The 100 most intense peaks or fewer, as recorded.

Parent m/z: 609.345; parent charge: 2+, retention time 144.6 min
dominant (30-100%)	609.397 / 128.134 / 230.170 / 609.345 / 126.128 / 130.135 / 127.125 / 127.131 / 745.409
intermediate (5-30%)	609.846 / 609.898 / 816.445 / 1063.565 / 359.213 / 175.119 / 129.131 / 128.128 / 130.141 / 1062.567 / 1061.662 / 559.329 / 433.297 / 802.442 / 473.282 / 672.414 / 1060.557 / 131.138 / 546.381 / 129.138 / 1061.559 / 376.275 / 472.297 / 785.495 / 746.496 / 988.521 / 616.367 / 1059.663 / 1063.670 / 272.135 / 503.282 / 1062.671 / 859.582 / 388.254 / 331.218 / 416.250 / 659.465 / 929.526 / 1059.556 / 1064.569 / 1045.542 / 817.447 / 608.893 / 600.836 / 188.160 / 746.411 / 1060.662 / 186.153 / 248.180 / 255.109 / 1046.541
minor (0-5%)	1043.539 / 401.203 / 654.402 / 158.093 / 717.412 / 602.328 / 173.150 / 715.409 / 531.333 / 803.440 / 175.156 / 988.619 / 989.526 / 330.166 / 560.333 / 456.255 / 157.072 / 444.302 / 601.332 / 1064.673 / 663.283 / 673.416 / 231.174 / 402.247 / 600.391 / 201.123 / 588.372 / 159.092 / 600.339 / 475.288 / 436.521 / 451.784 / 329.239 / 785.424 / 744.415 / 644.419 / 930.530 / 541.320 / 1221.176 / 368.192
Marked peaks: 175.12 (y1 +R), 402.25 (y3 +LN), 473.28 (y4 +A), 602.33 (y5 +E), 715.41 (y6 +L), 802.44 (y7 +S), 416.25 (b1 +(tmt)-W), 503.28 (b2 +S), 616.37 (b3 +L), 745.41 (b4 +E), 816.45 (b5 +A), 929.53 (b6 +L), 158.09 (y1-17), 272.14 (y2-17), 456.26 (y4-17), 388.25 (a1), 475.29 (a2), 588.37 (a3), 717.41 (a4), 600.34 (parent-18^2), 600.84 (parent-17^2), 609.35 (parent^2), 330.17 (internal-SLE), 401.20 (internal-SLEA), 159.09 (imm. W), 230.17 (tag ion), 126.13 (reporter ion), 127.13 (reporter ion), 127.13 (reporter ion), 128.13 (reporter ion), 128.13 (reporter ion), 129.13 (reporter ion), 129.14 (reporter ion), 130.14 (reporter ion), 130.14 (reporter ion), 131.14 (reporter ion), 231.17 (tag ion 13C), 601.33 (parent-17^2 13C), 609.85 (parent^2 13C), 746.41 (b4 13C), 803.44 (y7 13C), 817.45 (b5 13C), 930.53 (b6 13C)
Sequence: (tmt)-WSLEALNR
Est. probability: 99%
Modifications: a TMT 6/10/11-plex tag on the N-terminus | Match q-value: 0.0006 | Organism: Homo sapiens | Observed mass: 1216.675 Da | Stretches of unproven order: none

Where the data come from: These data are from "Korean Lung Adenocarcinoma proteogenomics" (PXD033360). The sample is from Homo sapiens. Conditions of this sample: material: lung tissue; clinical group: never-smoker lung adenocarcinoma without EGFR or ALK alteration; extract: tryptic peptides, high-pH reversed-phase fraction, global proteome; fraction: 10. Digest: trypsin. The spectra come from Q Exactive, and fragmentation was by HCD.